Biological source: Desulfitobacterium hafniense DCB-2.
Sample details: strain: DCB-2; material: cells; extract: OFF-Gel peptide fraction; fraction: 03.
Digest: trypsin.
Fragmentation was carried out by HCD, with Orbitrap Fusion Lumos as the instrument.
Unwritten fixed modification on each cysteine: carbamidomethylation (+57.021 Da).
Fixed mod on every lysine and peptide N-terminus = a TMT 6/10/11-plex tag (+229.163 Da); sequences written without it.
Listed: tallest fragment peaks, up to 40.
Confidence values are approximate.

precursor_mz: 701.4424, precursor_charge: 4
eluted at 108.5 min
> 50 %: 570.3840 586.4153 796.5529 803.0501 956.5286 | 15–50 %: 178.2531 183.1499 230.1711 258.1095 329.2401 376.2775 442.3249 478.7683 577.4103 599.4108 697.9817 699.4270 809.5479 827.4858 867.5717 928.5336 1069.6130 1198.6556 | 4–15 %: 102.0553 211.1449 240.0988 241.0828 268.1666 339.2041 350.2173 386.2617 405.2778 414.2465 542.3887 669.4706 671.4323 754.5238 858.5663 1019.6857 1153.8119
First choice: VIQEQEIEPLGAIKPIPIK
Chance of being right: 99%
Precursor mass error: +5.9 ppm
Explained intensity: 91%
Backbone bonds with an ion: 15 of 18
From protein: Sigma54 specific transcriptional regulator, Fis family (Dhaf_1361, B8G299)
Neutral mass: 2801.740 Da
Order taken from the database: A12-I13, P15-I16, P17-I18
Peak identities: 586.42 y3; 956.53 b6; 803.05 y11++; 570.38 b3; 796.55 y5; 230.17 tag ion; 442.32 b2; 699.43 b4; 697.98 y9++; 827.49 b5; 809.55 int(PLGAIK); 376.28 y1; 1198.66 b8; 183.15 int(PL-CO); 329.24 b1; 599.41 int(GAIK); 1069.61 b7; 577.41 y6++; 928.53 a6; 867.57 y12++; 258.11 int(QE); 240.10 int(QE-H2O); 754.52 y10++; 268.17 int(PLG); 211.14 int(PL); 339.20 int(PLGA); 858.57 y12-H2O++; 669.47 y8++; 102.06 imm(E); 1153.81 y6; 671.43 a4; 542.39 a3